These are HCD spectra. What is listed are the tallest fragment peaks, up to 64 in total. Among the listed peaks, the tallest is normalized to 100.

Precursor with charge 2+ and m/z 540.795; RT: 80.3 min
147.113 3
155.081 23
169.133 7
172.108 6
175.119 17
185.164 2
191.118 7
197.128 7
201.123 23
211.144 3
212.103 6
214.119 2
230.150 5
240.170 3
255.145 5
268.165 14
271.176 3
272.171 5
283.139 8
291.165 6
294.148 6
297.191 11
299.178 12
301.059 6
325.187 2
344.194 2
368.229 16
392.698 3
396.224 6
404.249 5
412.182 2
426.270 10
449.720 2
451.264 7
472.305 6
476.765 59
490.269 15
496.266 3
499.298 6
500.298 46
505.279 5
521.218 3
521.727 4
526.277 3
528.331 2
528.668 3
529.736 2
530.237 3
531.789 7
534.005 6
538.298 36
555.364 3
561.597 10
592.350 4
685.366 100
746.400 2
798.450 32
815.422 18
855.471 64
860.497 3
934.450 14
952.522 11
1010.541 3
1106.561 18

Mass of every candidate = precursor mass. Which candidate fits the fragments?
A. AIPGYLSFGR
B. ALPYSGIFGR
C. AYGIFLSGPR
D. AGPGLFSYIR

AGPGLFSYIR (D).

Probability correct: 0.99
Peak annotations: y1 +R 175.119; y3 +YI 451.264; y4 +S 538.298; y5 +F 685.366; y6 +L 798.450; y7 +G 855.471; y8 +P 952.522; y8^2 476.765; y9^2 +G 505.279; b4 283.139; b5 +L 396.224; y2-NH3 271.176; y9-H2O^2 496.266; a4 255.145; a5 368.229; p-H2O^2 531.789; int(GP) 155.081; int(GPG) 212.103; int(PGL) 268.165; int(GPGL) 325.187